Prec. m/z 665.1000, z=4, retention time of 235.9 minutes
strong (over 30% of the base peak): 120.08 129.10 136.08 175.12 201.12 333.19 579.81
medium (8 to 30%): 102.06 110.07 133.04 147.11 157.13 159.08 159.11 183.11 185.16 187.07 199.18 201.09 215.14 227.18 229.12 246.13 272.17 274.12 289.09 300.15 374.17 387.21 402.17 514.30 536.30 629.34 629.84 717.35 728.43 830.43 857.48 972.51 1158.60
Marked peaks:
- 175.12: y1 +R
- 272.17: y2 +P
- 514.30: y4 +KN
- 728.43: y6 +TI
- 857.48: y7 +E
- 972.51: y8 +D
- 536.30: y9++ +V
- 1158.60: y10 +S
- 579.81: y10++
- 629.34: y11++ +V
- 229.12: b2 +IN(deam)
- 300.15: b3 +A
- 201.12: a2
- 387.21: internal-C(cam)LI
- 102.06: imm. E
- 133.04: imm. C(cam)
- 629.84: y11++ 13C
Best match: IN(deam)ALTAASEAAC(cam)LIVSVDETIKNPR
Match probability: 90%
Modified residues: deamidation on N2 and carbamidomethylation on C12; Error: -1.2 ppm; Bond coverage: 11 of 24; Protein: T-complex protein 1 subunit eta (CCT7, Q99832); Protein positions: 500-524; Precursor neutral mass: 2656.371 Da; Residues whose order the peaks leave open: I1-N2, L4-I14, T20-I21, K22-N23

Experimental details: Source organism: Homo sapiens. Recorded for this sample: material: primary fibroblasts; treatment: untreated control; extract: cytoplasmic fraction; method: LC-MS/MS data-dependent, Q Exactive, label-free. Protein digestion was performed with trypsin. Dissociation method: HCD.